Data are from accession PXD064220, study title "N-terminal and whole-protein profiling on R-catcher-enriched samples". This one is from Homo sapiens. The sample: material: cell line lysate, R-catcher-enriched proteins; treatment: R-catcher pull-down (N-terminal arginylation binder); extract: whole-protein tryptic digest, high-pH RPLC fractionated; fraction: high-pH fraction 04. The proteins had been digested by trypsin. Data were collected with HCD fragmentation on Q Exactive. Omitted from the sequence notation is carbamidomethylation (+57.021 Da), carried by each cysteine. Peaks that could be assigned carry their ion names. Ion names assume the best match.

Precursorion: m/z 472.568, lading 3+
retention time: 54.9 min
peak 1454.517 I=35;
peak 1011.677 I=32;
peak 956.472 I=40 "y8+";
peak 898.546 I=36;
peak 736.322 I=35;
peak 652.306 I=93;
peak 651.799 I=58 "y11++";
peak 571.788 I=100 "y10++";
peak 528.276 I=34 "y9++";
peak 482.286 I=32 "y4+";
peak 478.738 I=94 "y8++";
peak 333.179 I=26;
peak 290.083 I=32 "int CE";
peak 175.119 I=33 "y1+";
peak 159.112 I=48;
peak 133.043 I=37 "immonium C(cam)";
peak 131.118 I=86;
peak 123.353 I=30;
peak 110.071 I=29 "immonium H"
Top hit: LCSVCEGKGLHR
Match probability: 0.99
Formula: C57H98N20O18S2
Calculated mass: 1414.6809 Da
Intensity explained: 54%
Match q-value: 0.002
Protein match: Sequestosome-1 (SQSTM1, Q13501)
Organism: Homo sapiens
Observed mass: 1414.682 Da